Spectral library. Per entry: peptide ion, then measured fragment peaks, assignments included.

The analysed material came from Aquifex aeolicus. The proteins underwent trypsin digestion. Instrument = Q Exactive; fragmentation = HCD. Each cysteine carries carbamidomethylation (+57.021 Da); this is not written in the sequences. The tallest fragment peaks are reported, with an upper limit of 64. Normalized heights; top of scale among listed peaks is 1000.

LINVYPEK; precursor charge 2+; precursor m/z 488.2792
[862.463] 101 [y7]
[846.445] 23
[830.444] 43
[760.355] 23
[749.382] 501 [y6]
[735.384] 25
[732.357] 83 [y6-NH3]
[730.395] 52
[717.441] 39
[716.429] 22
[703.372] 44
[635.337] 74 [y5]
[603.348] 59 [b5]
[588.338] 45
[546.266] 21
[536.271] 288 [y4]
[518.263] 37 [y4-H2O]
[470.309] 33
[457.242] 112
[448.238] 20
[418.995] 126
[418.265] 30
[415.723] 25
[400.988] 25
[390.167] 38 [internal YPE]
[387.272] 22
[377.182] 81 [internal NVY]
[373.208] 1000 [y3]
[371.240] 21
[355.196] 65 [y3-H2O]
[341.218] 83 [b3]
[337.187] 24
[327.203] 38 [internal INV]
[319.199] 44
[276.156] 64 [y2]
[272.172] 31
[261.124] 23 [internal YP]
[260.197] 27
[258.144] 56 [y2-H2O]
[246.181] 20
[245.114] 20
[244.166] 22
[244.092] 24
[241.082] 24
[233.128] 26 [internal YP-CO]
[228.134] 72 [internal IN]
[227.175] 165 [b2]
[227.102] 151 [internal PE]
[218.150] 28
[215.139] 29
[214.119] 164 [internal NV]
[203.121] 31
[201.123] 56
[199.181] 986 [a2]
[199.108] 50 [internal PE-CO]
[187.143] 38
[186.124] 131 [internal NV-CO]
[183.113] 46
[175.119] 90
[166.087] 37
[159.113] 21
[159.076] 21
[157.134] 26
[155.118] 25
Assignment confidence: 0.99

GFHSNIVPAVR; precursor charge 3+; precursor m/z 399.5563
[656.316] 301 [b6]
[648.298] 14
[639.293] 22 [b6-NH3]
[638.307] 50 [b6-H2O]
[637.338] 18
[628.319] 95 [a6]
[612.302] 15
[610.313] 21
[597.282] 20
[573.360] 22
[571.368] 18
[543.232] 154 [b5]
[536.279] 17
[525.220] 96 [b5-H2O]
[515.236] 22 [a5]
[503.293] 27
[452.228] 22 [internal HSNI]
[442.278] 1000 [y4]
[429.189] 49 [b4]
[425.249] 77 [y4-NH3]
[417.016] 20
[391.218] 16
[390.678] 15
[366.706] 21
[364.202] 19
[355.687] 26
[345.224] 70 [y3]
[342.158] 44 [b3]
[331.234] 17
[328.196] 16 [y3-NH3]
[324.144] 15 [b3-H2O]
[320.148] 33 [b6-NH3²⁺]
[319.171] 14
[314.664] 159
[306.151] 84
[305.658] 26
[297.147] 14
[276.163] 15
[274.187] 31 [y2]
[268.166] 39 [internal VPA]
[261.125] 14
[260.198] 19
[257.160] 26 [y2-NH3]
[240.135] 13
[231.113] 24
[227.176] 17
[225.123] 17
[225.099] 18 [internal HS]
[221.643] 121 [y4²⁺]
[218.150] 21
[213.161] 13 [internal IV]
[201.123] 21
[200.140] 21
[199.181] 30
[199.073] 25
[197.129] 31 [internal VP]
[185.165] 19 [internal IV-CO]
[183.112] 16
[175.119] 153 [y1]
[175.016] 39
[173.129] 29
[171.112] 15 [internal AV]
[169.098] 66 [internal PA]
[158.092] 27 [y1-NH3]
Assignment confidence: 0.99

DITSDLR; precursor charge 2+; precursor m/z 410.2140
[720.379] 119
[690.421] 68
[663.353] 55
[647.386] 43
[631.364] 131
[626.426] 53
[601.309] 46
[591.309] 677 [y5]
[573.331] 37
[566.294] 50
[559.308] 108
[550.272] 110
[543.394] 67
[534.307] 120
[508.299] 264
[490.263] 123 [y4]
[488.235] 60
[470.308] 90
[446.223] 37
[444.288] 66
[436.233] 61
[435.239] 82
[403.231] 63 [y3]
[392.162] 68
[377.745] 39
[373.283] 36
[372.179] 62
[371.241] 43
[346.175] 75
[332.177] 44
[331.208] 154
[313.716] 51
[301.118] 73
[288.203] 527 [y2]
[263.138] 41
[263.103] 51
[260.197] 140
[259.093] 40
[254.653] 74
[245.095] 37
[244.165] 245
[243.133] 39
[235.107] 192
[232.140] 112
[229.117] 115 [b2]
[226.155] 54
[219.114] 40
[215.139] 82
[201.123] 1000 [a2]
[201.088] 103
[197.129] 39
[187.144] 125
[187.108] 101
[185.164] 53
[183.149] 36
[183.113] 67
[181.097] 35
[175.119] 198 [y1]
[173.128] 92
[173.092] 56
[159.113] 306
[159.076] 61
[158.092] 46 [y1-NH3]
[156.101] 51
Assignment confidence: 0.98